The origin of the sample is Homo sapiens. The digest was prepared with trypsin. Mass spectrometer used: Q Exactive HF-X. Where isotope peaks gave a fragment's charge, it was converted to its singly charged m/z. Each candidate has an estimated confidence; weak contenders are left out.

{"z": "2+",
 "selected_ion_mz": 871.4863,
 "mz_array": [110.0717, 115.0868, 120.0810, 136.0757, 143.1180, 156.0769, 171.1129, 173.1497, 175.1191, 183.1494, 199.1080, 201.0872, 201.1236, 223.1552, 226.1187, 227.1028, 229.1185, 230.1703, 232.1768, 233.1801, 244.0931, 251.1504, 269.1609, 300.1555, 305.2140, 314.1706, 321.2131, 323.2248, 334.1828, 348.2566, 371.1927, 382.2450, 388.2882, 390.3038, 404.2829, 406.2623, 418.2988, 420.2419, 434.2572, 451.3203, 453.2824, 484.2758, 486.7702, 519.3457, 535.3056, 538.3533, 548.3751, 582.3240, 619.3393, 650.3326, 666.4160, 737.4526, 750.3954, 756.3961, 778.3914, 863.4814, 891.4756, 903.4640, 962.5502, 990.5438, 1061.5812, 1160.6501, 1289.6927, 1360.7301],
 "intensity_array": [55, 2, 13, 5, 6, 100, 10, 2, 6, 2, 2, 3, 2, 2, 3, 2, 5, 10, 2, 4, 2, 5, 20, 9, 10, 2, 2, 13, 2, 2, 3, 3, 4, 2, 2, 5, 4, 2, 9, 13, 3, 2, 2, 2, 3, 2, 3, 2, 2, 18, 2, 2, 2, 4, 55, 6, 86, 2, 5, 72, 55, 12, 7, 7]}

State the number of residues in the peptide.
Its length is 13 residues.

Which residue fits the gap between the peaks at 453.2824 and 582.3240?
They sit 129.0416 apart, and that matches glutamate (E) (residue mass 129.0426).

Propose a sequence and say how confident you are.
1. [TMTpro]-ETDQLVAVEALIH (99%)

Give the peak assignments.
156.0769 = y1 | 891.4756 = b5 | 990.5438 = b6 | 778.3914 = b4 | 110.0717 = immonium H | 1061.5812 = b7 | 269.1609 = y2 | 650.3326 = b3 | 1160.6501 = b8 | 305.2140 = whole tag | 171.1129 = internal VA | 300.1555 = internal AVE | 434.2572 = b1 | 1289.6927 = b9 | 1360.7301 = b10 | 863.4814 = a5 | 143.1180 = internal VA-CO | 229.1185 = internal VE | 251.1504 = y2-H2O | 962.5502 = a6 | 406.2623 = a1 | 371.1927 = internal AVEA | 535.3056 = b2 | 201.0872 = internal EA | 453.2824 = y4 | 382.2450 = y3 | 201.1236 = internal VE-CO | 314.1706 = internal EAL | 750.3954 = a4 | 582.3240 = y5 | 244.0931 = internal DQ

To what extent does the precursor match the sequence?
The calculated m/z equals 871.4864; accordingly, the error equals -0.1 ppm.

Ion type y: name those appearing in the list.
y1, y2, y3, y4 and y5.

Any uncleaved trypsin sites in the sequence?
There are none.